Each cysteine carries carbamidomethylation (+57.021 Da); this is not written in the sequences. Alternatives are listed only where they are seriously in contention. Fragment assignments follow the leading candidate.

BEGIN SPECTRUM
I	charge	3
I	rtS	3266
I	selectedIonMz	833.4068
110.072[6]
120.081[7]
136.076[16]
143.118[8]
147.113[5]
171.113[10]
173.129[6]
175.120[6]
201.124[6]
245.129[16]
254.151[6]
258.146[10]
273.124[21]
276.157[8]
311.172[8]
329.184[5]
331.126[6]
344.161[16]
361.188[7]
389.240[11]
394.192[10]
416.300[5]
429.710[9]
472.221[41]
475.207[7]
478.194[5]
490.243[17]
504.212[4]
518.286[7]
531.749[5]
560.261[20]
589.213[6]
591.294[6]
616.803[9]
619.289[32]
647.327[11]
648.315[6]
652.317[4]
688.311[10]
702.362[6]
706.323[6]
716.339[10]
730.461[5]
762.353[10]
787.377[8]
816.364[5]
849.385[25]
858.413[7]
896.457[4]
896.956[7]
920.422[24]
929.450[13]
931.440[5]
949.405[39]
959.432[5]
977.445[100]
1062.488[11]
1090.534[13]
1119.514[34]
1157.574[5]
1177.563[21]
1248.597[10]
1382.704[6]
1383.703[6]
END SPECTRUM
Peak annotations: 147.113 is y1 +K; 276.157 is y2 +E; 389.240 is y3 +I; 518.286 is y4 +E; 647.327 is y5 +E; 762.353 is y6 +D; 849.385 is y7 +S; 920.422 is y8 +A; 977.445 is y9 +G; 1090.534 is y10 +L; 1177.563 is y11 +S; 1248.597 is y12 +A; 258.146 is y2-H2O; 959.432 is y9-H2O; 273.124 is b2-H2O; 344.161 is b3-H2O; 472.221 is b4-H2O; 619.289 is b5-H2O; 706.323 is b6-H2O; 949.405 is b8-H2O; 1062.488 is b9-H2O; 1119.514 is b10-H2O; 143.118 is int(IG-CO); 171.113 is int(IG); 173.129 is int(SL-CO); 201.124 is int(SL); 329.184 is int(GLAS); 331.126 is int(SQD); 478.194 is int(FSQD); 120.081 is Imm-F
Putative peptide: (ac)-TFAQFSQDIGLASLGASDEEIEK, confident
Mods: acetylation on the N-terminus; Chemical formula: C109H168N26O41; Monoisotopic mass: 2497.1860 Da; Error: +5.0 ppm; Matched intensity: 65%; Protein's organism: Homo sapiens; Measured neutral mass: 2497.199 Da; Order not shown by the fragments: T1-L11

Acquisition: The sample was taken from Homo sapiens. Enzymatic digestion was performed using trypsin. How were the ions fragmented? By HCD.